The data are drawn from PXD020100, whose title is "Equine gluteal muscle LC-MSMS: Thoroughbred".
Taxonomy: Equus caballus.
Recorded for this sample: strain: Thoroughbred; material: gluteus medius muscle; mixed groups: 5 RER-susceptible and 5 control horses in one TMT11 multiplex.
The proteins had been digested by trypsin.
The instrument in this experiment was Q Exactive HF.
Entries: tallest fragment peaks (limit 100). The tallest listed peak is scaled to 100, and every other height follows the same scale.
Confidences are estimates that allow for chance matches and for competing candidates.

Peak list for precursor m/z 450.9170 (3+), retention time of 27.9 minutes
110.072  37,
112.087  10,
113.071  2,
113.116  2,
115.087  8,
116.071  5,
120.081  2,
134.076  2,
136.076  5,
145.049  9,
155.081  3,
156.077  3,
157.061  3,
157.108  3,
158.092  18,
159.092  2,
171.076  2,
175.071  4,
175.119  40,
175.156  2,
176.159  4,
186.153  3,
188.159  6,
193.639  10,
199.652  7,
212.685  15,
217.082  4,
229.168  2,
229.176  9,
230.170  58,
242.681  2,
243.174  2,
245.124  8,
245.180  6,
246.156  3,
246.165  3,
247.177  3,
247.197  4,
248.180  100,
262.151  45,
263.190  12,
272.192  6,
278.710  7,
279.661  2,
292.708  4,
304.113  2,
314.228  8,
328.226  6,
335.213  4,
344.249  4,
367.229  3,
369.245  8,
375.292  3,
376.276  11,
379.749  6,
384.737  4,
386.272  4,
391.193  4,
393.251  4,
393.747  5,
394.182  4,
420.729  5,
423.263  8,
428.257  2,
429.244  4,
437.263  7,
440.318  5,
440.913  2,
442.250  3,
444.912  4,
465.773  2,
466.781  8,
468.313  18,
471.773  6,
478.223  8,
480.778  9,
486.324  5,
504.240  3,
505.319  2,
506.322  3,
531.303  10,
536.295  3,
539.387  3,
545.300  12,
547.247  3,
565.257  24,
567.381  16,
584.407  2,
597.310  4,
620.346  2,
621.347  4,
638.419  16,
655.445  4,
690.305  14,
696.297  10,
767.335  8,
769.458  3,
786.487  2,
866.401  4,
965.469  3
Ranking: {"[TMT6plex]-RVVAMSSESR": 0.99}
Mods: a TMT 6/10/11-plex tag on the N-terminus; Calculated monoisotopic mass: 1349.7288 Da; Precursor mass error: +0.3 ppm; Bonds covered: 9 of 9; Measured neutral mass: 1349.729 Da
Fragment annotation:
175.12  y1
262.15  y2
391.19  y3
478.22  y4
565.26  y5
696.30  y6
767.34  y7
866.40  y8
965.47  y9
386.27  b1
193.64  b1++
243.17  b2++
584.41  b3
292.71  b3++
655.45  b4
328.23  b4++
786.49  b5
393.75  b5++
437.26  b6++
480.78  b7++
545.30  b8++
157.11  y1-H2O
158.09  y1-NH3
245.12  y2-NH3
547.25  y5-H2O
468.31  b2-NH3
567.38  b3-NH3
638.42  b4-NH3
769.46  b5-NH3
384.74  b5-H2O++
428.26  b6-H2O++
471.77  b7-H2O++
536.30  b8-H2O++
444.91  p-H2O+++
304.11  int SSE
112.09  Imm-R-NH3
230.17  whole tag